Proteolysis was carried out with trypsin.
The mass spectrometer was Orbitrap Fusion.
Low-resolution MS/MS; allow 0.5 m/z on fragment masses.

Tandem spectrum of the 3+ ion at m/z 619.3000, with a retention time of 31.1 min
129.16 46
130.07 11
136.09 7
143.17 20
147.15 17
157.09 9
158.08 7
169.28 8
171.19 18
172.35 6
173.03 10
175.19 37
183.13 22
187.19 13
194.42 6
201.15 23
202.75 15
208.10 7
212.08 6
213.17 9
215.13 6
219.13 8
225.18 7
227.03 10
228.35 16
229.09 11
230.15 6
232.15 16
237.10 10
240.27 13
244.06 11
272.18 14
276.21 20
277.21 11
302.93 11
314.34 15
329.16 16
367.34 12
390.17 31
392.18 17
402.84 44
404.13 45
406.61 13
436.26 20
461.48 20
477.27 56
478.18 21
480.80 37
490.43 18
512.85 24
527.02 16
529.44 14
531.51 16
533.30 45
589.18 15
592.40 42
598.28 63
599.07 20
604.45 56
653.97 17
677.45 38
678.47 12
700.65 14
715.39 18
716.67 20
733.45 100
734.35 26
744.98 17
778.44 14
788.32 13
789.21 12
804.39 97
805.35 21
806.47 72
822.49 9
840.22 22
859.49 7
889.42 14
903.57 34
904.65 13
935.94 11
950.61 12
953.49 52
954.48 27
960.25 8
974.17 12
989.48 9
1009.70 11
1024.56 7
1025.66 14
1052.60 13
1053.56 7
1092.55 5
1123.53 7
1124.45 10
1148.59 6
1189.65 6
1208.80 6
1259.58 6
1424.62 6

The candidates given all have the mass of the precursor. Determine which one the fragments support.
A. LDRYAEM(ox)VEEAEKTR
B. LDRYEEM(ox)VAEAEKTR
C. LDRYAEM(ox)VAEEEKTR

B, peptide LDRYEEM(ox)VAEAEKTR. Matched b and y ions stand at 12 for A, 20 for B and 7 for C.

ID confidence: confident, 99%
Fragment ions: 175.19 (y1 +R) | 276.21 (y2 +T) | 202.75 (y3^2+ +K) | 533.30 (y4 +E) | 604.45 (y5 +A) | 302.93 (y5^2+) | 733.45 (y6 +E) | 804.39 (y7 +A) | 402.84 (y7^2+) | 903.57 (y8 +V) | 229.09 (b2 +LD) | 677.45 (b5 +RYE) | 806.47 (b6 +E) | 953.49 (b7 +M(ox)) | 477.27 (b7^2+) | 1052.60 (b8 +V) | 527.02 (b8^2+) | 1123.53 (b9 +A) | 201.15 (a2) | 778.44 (a6) | 1024.56 (a8) | 367.34 (y6^2+ or b3-H2O) | 404.13 (y3 or b6^2+) | 136.09 (immonium Y) | 678.47 (b5 isotope) | 734.35 (y6 isotope) | 805.35 (y7 isotope) | 904.65 (y8 isotope) | 954.48 (b7 isotope) | 1053.56 (b8 isotope)